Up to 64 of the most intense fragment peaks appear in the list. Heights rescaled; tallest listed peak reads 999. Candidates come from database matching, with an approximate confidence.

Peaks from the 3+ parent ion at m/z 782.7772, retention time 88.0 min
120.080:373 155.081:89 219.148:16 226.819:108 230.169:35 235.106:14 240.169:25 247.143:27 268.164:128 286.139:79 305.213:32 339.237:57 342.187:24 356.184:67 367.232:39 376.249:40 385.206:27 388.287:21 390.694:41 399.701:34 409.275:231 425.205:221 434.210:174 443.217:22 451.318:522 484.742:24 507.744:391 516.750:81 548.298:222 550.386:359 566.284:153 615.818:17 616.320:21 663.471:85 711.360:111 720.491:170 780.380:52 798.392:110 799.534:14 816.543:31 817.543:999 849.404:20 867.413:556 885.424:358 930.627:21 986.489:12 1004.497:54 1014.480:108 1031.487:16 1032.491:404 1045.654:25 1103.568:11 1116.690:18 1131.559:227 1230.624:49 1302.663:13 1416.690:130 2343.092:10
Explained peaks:
mz,ion
120.080,immonium F
155.081,internal-PG
219.148,internal-FV-CO
235.106,internal-SF
247.143,internal-FV
268.164,internal-IPG
286.139,internal-VAD
305.213,whole tag
367.232,internal-PGLV
376.249,b1
385.206,internal-VVAD
409.275,y5(2+)
451.318,y1
548.298,b3
550.386,y2
663.471,y3
711.360,b4
720.491,y4
780.380,b5-H2O
798.392,b5
817.543,y5
867.413,b6-H2O
885.424,b6
930.627,y6
1004.497,a7
1014.480,b7-H2O
1032.491,b7
1045.654,y7
1103.568,a8
1116.690,y8
1131.559,b8
1230.624,b9
1416.690,b11
Peptide matches:
  [TMTpro]-AGDYSSFVVADIPGLVK[TMTpro] | 99%
Share of listed intensity explained: 78%
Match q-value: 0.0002
Protein match: GTPase Obg (obg, Q6MGS5)
Protein positions: 201-217
Taxon: Bdellovibrio bacteriovorus
Precursor neutral mass: 2345.310 Da
Order not fixed by the main ion series: G2-D3

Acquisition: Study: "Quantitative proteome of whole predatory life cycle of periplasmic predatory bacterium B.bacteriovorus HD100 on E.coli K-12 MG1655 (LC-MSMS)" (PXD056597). The specimen is from Bdellovibrio bacteriovorus HD100. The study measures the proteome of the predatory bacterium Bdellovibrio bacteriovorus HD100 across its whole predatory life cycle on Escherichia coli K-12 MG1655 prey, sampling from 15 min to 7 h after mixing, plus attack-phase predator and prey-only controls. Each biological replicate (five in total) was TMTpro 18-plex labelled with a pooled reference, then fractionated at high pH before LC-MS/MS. The sample: strain: HD100 and K-12 MG1655; material: cell pellet; genotype: wild type; medium: Ca/HEPES buffer. Proteolysis: trypsin. Spectrometer: Orbitrap Fusion Lumos.